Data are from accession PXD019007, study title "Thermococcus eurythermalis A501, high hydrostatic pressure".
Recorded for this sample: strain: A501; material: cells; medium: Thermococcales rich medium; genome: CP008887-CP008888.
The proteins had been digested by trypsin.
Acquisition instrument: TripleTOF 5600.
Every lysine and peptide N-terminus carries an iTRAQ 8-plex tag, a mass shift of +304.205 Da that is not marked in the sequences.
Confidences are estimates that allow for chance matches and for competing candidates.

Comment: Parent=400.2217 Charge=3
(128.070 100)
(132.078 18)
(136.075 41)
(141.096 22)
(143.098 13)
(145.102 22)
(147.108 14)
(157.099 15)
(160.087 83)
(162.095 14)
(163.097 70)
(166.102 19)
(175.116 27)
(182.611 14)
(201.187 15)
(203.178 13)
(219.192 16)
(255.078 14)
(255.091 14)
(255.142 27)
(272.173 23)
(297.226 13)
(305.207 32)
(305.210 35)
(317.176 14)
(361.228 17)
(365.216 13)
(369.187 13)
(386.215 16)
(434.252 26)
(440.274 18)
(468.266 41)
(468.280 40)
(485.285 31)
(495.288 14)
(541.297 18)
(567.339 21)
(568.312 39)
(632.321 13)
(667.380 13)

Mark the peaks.
immonium Y = 136.075 | b1 = 468.280 | y4 = 485.285 | y2-NH3 = 255.142 | y1 = 175.116 | y2 = 272.173 | b2 = 567.339 | y3 = 386.215 | y3-NH3 = 369.187 | y5 = 632.321

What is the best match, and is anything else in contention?
YVM(ox)VNPR
Match probability: 0.99